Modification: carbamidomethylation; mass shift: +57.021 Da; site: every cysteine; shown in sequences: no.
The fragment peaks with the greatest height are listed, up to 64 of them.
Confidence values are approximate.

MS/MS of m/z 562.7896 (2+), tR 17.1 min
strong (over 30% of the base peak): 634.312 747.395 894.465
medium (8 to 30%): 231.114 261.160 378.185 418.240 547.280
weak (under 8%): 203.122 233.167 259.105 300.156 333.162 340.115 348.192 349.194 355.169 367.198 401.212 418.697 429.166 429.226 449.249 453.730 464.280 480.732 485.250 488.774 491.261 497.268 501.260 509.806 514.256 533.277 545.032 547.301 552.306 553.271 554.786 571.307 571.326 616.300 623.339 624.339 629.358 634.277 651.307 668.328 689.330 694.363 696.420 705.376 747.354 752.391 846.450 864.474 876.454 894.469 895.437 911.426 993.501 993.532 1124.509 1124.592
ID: MVFLSEGVSR
Est. probability: 0.99
Calculated monoisotopic mass: 1123.5696 Da | Matched intensity: 58% | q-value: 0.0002 | Organism: Akkermansia muciniphila | Cleavage: one end was not made by the enzyme
Identified fragments: 634.312 = y6; 747.395 = y7; 418.240 = y4; 378.185 = b3; 547.280 = y5; 261.160 = int. FL; 231.114 = b2; 993.532 = y9; 894.469 = y8; 616.300 = y6-H2O; 491.261 = b4; 203.122 = a2; 876.454 = y8-H2O; 689.330 = b6-H2O; 497.268 = y9^2; 348.192 = int. FLS; 401.212 = y4-NH3

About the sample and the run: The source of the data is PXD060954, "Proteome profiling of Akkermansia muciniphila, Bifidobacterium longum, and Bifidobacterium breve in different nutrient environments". The sample comes from Akkermansia muciniphila ATCC BAA-835. Conditions of this sample: strain: ATCC BAA-835; treatment: monoculture; medium: BHI base medium; material: cell pellet; time: 24 h. The protease used was trypsin. The mass spectrometer was timsTOF Pro.